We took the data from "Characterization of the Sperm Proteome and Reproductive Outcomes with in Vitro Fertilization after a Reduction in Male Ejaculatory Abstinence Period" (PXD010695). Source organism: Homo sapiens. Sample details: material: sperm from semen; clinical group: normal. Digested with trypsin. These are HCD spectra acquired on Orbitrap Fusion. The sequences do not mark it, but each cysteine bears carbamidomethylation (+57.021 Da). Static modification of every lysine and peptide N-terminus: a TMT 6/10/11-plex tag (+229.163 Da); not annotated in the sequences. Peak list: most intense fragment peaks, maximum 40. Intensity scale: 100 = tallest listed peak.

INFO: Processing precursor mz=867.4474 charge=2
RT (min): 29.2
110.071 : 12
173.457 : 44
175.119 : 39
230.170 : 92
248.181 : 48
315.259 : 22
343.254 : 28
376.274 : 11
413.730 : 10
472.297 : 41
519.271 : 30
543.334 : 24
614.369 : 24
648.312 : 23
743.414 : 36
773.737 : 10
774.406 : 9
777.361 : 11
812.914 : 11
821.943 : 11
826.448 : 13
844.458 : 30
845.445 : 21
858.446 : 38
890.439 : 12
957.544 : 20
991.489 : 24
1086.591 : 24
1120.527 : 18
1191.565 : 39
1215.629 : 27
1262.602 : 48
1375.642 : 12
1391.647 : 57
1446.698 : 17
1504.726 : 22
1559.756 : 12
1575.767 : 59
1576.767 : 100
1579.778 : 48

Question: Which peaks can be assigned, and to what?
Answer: 175.119 [y(1)+], 519.271 [y(4)+], 648.312 [y(5)+], 777.361 [y(6)+], 890.439 [y(7)+], 991.489 [y(8)+], 1120.527 [y(9)+], 1191.565 [y(10)+], 1262.602 [y(11)+], 1391.647 [y(12)+], 343.254 [b(1)+], 472.297 [b(2)+], 543.334 [b(3)+], 614.369 [b(4)+], 743.414 [b(5)+], 844.458 [b(6)+], 957.544 [b(7)+], 1086.591 [b(8)+], 1215.629 [b(9)+], 1446.698 [b(11)+], 826.448 [b(6)-H2O+], 315.259 [a(1)+], 858.446 [precursor-H2O++], 230.170 [tag ion]

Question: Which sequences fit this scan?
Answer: LEAAETLEECALR
Confidence: 99%

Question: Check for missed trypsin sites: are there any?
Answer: No.